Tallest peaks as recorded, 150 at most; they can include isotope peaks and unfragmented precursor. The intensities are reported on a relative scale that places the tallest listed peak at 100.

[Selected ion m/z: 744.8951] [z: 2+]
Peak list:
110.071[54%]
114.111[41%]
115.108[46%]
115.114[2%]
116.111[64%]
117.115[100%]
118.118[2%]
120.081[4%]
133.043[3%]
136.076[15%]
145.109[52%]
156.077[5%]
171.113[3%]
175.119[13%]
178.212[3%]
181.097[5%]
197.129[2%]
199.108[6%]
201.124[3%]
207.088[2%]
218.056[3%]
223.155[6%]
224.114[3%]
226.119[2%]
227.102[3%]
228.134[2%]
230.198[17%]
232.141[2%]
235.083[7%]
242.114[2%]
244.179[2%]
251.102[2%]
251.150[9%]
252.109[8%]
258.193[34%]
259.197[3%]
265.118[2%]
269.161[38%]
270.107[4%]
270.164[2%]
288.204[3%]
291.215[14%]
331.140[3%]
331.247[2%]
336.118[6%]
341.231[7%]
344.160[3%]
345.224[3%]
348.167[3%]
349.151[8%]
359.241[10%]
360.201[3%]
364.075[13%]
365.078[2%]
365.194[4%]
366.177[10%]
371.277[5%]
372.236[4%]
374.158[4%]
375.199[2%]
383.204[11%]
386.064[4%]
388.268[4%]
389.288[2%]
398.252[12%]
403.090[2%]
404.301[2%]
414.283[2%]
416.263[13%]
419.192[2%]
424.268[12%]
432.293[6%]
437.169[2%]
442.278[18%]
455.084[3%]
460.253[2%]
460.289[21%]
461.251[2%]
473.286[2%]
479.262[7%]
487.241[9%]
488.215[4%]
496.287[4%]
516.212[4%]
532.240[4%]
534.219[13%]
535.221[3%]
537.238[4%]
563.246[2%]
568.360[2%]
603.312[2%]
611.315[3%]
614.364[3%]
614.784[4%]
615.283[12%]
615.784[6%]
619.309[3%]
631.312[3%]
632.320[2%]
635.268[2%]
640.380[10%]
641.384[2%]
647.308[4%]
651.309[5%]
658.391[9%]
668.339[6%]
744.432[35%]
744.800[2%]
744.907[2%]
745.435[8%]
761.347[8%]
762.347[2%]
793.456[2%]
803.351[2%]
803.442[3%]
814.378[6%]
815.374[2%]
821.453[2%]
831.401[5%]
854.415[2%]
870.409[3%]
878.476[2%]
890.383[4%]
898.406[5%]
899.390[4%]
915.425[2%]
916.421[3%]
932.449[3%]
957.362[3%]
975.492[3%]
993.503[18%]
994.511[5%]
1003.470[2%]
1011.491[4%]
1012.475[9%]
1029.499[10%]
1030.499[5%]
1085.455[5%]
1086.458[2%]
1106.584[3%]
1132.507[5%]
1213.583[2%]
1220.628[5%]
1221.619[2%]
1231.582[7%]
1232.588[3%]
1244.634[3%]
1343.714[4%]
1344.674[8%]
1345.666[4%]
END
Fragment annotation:
269.16 y_2
383.20 y_3
496.29 y_4
611.32 y_5
668.34 y_6
831.40 y_7
932.45 y_8
1029.50 y_9
258.19 b_1
359.24 b_2
460.29 b_3
658.39 b_5
821.45 b_6
878.48 b_7
993.50 b_8
1106.58 b_9
1220.63 b_10
251.15 y_2-H2O
365.19 y_3-H2O
366.18 y_3-NH3
479.26 y_4-NH3
651.31 y_6-NH3
814.38 y_7-NH3
915.43 y_8-NH3
1011.49 y_9-H2O
1012.48 y_9-NH3
1213.58 y_11-H2O
341.23 b_2-H2O
442.28 b_3-H2O
640.38 b_5-H2O
803.44 b_6-H2O
975.49 b_8-H2O
230.20 a_1
331.25 a_2
432.29 a_3
793.46 a_6
171.11 internal TP-CO
181.10 internal TP-H2O
199.11 internal TP
224.11 internal NH-CO
228.13 internal LN
252.11 internal NH
265.12 internal TY
336.12 internal YGD
419.19 internal PTYG
437.17 internal TYGD
534.22 internal PTYGD
647.31 internal PTYGDL
110.07 imm H
136.08 imm Y
145.11 intact tag
114.11 reporter ion
115.11 reporter ion
115.11 reporter ion
116.11 reporter ion
117.12 reporter ion
118.12 reporter ion iso1
259.20 b_1 iso1
270.16 y_2 iso1
535.22 internal PTYGD iso1
641.38 b_5-H2O iso1
815.37 y_7-NH3 iso1
994.51 b_8 iso1
1030.50 y_9 iso1
Suggested sequence: [iTRAQ4plex]-LTTPTYGDLNHL - 0.99
Mods: an iTRAQ 4-plex tag on the N-terminus | Formula: C64[13C]3H105N16[15N]O21 | Explained intensity: 66% | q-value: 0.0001 | Observed mass: 1487.776 Da | Peptide ends: one end was not made by the enzyme

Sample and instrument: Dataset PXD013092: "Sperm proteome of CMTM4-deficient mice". The biological source of the sample is Mus musculus. Sample details: material: sperm; itraq mix: Cmtm4 knockout and wild type. For digestion, trypsin was used. Spectra were acquired on Q Exactive.